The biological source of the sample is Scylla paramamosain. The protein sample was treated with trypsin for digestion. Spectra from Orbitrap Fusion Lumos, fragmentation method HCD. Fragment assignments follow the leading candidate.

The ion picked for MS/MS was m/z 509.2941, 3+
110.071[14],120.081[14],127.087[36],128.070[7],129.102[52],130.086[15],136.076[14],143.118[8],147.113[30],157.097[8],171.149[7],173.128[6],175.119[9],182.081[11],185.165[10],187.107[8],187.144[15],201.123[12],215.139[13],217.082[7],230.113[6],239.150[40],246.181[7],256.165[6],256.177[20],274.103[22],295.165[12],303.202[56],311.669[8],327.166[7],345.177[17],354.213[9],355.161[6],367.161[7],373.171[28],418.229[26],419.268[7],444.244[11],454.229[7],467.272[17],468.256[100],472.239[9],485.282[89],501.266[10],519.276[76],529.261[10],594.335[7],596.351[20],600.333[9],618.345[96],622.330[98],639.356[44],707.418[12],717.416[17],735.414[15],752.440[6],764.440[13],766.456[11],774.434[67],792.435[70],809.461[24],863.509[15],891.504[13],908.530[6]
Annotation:
y1	147.113
y2	246.181
y3	303.202
y4	418.229
y5	519.276
y6	618.345
y7	717.416
y8	774.434
b2	256.177
b4	468.256
b5	639.356
b6	752.440
b7	809.461
b8	908.530
y1-H2O	129.102
y1-NH3	130.086
y5-H2O	501.266
y6-H2O	600.333
b2-NH3	239.150
b2-NH3 2+	120.081
b5-NH3	622.330
b5-NH3 2+	311.669
b6-NH3	735.414
b7-NH3	792.435
b8-NH3	891.504
internal GV	157.097
internal VT-CO	173.128
internal VT	201.123
internal TD	217.082
internal GVV	256.165
internal TDG	274.103
internal VTDG	373.171
Candidates:
1. VRPDK[Carbamyl]LGVVTDGVK | fairly confident, 90%
Formula: C66H116N20O21 | Backbone bonds with an ion: 11 of 13 | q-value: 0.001 | Observed mass: 1524.860 Da